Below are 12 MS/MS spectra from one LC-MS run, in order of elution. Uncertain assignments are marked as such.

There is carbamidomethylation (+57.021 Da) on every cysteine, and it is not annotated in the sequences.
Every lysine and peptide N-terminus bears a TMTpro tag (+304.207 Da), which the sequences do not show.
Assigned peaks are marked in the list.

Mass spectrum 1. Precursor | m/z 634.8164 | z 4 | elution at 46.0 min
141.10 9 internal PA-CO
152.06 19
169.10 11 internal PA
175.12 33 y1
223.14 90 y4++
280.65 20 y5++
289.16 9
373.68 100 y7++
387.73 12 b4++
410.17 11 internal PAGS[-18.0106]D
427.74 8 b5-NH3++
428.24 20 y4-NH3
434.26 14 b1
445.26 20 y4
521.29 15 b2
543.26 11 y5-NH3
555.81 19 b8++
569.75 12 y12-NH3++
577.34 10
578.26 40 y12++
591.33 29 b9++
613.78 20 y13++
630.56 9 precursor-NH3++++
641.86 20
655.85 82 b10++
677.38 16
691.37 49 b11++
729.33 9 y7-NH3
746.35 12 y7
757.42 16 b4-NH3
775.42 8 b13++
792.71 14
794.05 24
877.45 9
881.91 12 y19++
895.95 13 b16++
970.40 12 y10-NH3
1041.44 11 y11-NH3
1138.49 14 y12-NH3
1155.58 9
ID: ESPRPPAAAEAPAGS[-18.0106]DGEDGGRR (prob. 80%); else ESPRPPAAAEAPAGSD[-18.0106]GEDGGRR (prob. 5%)
The site of the modification is ambiguous.

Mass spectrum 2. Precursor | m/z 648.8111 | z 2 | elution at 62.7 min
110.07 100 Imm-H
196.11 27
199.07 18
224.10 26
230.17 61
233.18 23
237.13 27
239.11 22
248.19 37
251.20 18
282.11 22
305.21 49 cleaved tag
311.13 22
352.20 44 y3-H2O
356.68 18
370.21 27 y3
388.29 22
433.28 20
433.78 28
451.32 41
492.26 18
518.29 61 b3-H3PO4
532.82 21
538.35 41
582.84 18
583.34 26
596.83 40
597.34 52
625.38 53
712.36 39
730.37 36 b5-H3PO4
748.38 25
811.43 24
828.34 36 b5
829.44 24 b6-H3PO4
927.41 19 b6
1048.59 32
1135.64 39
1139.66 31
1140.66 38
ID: GSS[+79.9663]PDVHTL (prob. 50%); else GS[+79.9663]SPDVHTL (prob. 25%)
The site of the modification is ambiguous.

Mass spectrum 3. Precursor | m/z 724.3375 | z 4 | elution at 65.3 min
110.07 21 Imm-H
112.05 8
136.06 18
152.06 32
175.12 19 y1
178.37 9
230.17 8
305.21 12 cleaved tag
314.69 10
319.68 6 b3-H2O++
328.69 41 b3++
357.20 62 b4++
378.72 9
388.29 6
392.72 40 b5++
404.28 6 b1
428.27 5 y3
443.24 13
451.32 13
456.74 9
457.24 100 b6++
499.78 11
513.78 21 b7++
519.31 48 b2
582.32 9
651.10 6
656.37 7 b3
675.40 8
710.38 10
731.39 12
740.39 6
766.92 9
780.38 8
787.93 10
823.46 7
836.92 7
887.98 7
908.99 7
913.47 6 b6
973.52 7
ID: VDHGAEIITQS[+79.9663]PSRS[+79.9663]SVAS[+79.9663]PRR (prob. 15%); else VDHGAEIITQS[+79.9663]PSRSS[+79.9663]VAS[+79.9663]PRR (prob. 10%); else VDHGAEIITQS[+79.9663]PS[+79.9663]RSSVAS[+79.9663]PRR (prob. 10%); else VDHGAEIITQSPS[+79.9663]RS[+79.9663]SVAS[+79.9663]PRR (prob. 5%)
The site of the modification is ambiguous.

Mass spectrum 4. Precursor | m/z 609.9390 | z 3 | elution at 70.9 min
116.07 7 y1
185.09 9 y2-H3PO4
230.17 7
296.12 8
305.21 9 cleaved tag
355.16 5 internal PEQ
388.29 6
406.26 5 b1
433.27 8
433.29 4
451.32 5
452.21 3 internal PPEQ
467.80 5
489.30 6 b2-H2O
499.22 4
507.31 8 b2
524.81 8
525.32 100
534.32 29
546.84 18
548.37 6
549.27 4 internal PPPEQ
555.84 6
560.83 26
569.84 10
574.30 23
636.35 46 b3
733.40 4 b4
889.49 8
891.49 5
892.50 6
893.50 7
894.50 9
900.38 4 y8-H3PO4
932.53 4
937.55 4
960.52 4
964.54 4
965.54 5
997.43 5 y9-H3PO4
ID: TTEPPPEQMTES[+79.9663]P (prob. 90%); else TTEPPPEQMT[+79.9663]ESP (prob. 10%)
The site of the modification is ambiguous.
Chemical formula: C68[13C]7H120N15[15N]2O31PS
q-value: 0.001

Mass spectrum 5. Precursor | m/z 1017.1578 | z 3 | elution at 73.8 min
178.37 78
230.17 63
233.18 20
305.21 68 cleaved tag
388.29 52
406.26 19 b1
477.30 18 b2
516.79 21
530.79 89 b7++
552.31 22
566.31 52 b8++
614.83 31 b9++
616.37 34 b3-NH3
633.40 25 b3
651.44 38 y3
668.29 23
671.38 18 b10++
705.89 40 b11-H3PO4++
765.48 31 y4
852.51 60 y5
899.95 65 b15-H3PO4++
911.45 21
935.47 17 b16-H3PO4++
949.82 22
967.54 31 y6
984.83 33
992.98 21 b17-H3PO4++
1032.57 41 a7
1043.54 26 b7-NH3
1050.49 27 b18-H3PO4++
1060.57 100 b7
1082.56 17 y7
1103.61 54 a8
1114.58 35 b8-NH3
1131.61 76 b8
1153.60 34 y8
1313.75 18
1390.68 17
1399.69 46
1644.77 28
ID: TARPNSEAPLS[+79.9663]GSEDADDSNKLS (prob. 90%); else TARPNSEAPLSGS[+79.9663]EDADDSNKLS (prob. 5%)
The site of the modification is ambiguous.
Chemical formula: C110[13C]14H204N31[15N]4O51P

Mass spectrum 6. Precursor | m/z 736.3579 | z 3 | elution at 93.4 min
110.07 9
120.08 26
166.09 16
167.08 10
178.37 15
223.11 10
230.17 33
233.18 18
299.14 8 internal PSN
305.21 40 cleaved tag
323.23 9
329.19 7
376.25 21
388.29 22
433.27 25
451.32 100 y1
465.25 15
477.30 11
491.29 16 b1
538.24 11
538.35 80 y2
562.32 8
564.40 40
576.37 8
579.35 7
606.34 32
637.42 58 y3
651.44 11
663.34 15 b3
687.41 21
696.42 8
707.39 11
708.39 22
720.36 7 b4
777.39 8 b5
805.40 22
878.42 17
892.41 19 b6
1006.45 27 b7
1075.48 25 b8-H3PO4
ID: WGDGGDNS[+79.9663]PSNVVSK (prob. 95%)
Chemical formula: C79[13C]14H146N21[15N]4O34P
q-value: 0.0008

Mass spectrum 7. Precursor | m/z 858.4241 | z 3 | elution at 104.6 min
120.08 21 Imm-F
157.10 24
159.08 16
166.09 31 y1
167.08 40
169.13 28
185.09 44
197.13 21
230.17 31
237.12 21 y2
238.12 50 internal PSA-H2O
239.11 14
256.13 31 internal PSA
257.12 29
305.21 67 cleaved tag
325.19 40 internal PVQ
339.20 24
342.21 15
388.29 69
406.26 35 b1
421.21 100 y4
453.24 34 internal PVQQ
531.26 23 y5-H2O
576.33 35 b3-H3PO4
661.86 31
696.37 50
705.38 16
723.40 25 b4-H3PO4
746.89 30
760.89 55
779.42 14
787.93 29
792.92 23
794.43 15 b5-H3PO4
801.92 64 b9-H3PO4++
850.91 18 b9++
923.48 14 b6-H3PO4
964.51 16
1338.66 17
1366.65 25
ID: TTS[+79.9663]FAESCKPVQQPSAF (prob. 75%); else TT[+79.9663]SFAESCKPVQQPSAF (prob. 20%)
The site of the modification is ambiguous.

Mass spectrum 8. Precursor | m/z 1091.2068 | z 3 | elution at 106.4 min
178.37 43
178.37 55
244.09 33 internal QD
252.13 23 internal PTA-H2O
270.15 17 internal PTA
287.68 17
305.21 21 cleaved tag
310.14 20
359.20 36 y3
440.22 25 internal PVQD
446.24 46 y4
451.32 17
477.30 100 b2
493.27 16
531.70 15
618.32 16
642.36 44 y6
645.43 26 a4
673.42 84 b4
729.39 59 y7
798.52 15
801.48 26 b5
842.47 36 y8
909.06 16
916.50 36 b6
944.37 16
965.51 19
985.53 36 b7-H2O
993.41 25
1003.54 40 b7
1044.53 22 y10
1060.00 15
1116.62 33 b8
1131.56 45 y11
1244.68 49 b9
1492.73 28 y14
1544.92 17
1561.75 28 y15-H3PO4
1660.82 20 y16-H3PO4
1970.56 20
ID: TAPVQDSLQPTAVS[+79.9663]PTYSSDISPVSPSR (prob. 98%)
Chemical formula: C132[13C]7H225N34[15N]2O52P

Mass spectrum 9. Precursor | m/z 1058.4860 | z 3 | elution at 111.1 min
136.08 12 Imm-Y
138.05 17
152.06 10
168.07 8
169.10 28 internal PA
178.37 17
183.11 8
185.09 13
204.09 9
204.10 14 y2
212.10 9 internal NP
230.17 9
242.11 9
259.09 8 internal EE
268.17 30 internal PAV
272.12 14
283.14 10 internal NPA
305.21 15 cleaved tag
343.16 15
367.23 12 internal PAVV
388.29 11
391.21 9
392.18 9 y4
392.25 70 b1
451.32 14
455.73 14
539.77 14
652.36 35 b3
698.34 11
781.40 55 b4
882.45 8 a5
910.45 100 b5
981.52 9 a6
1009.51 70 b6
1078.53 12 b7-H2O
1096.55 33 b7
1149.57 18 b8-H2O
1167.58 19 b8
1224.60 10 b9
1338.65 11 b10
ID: SPYEEVSAGNGSSSLSYTNPAVVT[+79.9663]TSAN (prob. 15%); else SPYEEVSAGNGSSSLS[+79.9663]YTNPAVVTTSAN (prob. 15%); else SPYEEVSAGNGSSS[+79.9663]LSYTNPAVVTTSAN (prob. 10%); else SPYEEVSAGNGS[+79.9663]SSLSYTNPAVVTTSAN (prob. 10%)
The site of the modification is ambiguous.

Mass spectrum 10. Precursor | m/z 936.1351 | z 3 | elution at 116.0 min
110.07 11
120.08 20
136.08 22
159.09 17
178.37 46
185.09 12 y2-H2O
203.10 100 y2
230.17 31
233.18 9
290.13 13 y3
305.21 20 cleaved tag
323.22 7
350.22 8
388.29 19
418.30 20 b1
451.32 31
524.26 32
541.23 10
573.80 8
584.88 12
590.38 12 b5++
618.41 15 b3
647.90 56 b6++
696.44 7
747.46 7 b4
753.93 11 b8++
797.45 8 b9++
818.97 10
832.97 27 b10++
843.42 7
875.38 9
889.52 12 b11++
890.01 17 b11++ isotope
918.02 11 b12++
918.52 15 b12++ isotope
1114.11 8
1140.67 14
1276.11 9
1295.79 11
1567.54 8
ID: ITVEKDPDSALGIS[+79.9663]DGETSPS (prob. 60%); else ITVEKDPDSALGISDGETS[+79.9663]PS (prob. 20%); else ITVEKDPDSALGISDGET[+79.9663]SPS (prob. 15%)
The site of the modification is ambiguous.

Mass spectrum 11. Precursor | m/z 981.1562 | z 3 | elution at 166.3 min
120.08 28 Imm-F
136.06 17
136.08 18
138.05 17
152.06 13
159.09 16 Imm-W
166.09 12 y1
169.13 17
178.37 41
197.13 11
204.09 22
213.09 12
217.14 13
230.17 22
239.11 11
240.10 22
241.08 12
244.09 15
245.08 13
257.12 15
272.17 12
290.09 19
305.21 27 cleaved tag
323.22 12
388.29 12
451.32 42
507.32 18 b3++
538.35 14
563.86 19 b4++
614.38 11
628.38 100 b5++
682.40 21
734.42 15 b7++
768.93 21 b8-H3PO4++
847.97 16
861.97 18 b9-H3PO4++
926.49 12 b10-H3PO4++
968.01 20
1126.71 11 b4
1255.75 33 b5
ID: KEFLEPDS[+79.9663]WETLDQQQLF (prob. 90%)
Chemical formula: C119[13C]14H200N25[15N]4O43P
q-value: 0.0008

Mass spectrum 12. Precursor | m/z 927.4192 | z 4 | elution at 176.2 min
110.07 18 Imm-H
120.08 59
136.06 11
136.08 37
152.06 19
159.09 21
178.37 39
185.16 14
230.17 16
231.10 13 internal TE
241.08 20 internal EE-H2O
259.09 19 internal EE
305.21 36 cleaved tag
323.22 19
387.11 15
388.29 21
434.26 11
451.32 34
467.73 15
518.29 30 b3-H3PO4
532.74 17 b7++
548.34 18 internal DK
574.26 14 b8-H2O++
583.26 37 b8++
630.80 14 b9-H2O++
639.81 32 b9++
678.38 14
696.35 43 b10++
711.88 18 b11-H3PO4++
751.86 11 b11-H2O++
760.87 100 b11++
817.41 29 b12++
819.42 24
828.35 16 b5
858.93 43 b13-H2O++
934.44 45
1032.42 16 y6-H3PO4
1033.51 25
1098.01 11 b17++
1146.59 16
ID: GSS[+79.9663]PDVHTLLEITEESDAVLVDKS[+79.9663]DS[+79.9663]D (prob. 65%); else GS[+79.9663]SPDVHTLLEITEESDAVLVDKS[+79.9663]DS[+79.9663]D (prob. 10%)
The site of the modification is ambiguous.

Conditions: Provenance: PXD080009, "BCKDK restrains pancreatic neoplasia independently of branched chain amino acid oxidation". Derived from Mus musculus. Mouse pancreas tissue from a KRAS G12D PanIN model was analysed to study the role of BCKDK and BCKDH complex loss in pancreatic neoplasia. Phosphopeptides were enriched and quantified with TMT 16-plex labelling. Pancreas ground under liquid nitrogen, lysed with SDC, S-trap tryptic digestion, TMTpro 16-plex labelling, Fe-NTA phosphopeptide enrichment, nanoLC Orbitrap Fusion Lumos with FAIMS, DDA hrMS2. Experimental condition: material: pancreas tissue; extract: phosphopeptide enrichment (Fe-NTA). The enzyme used for digestion was trypsin. Setup: Orbitrap Fusion Lumos, HCD.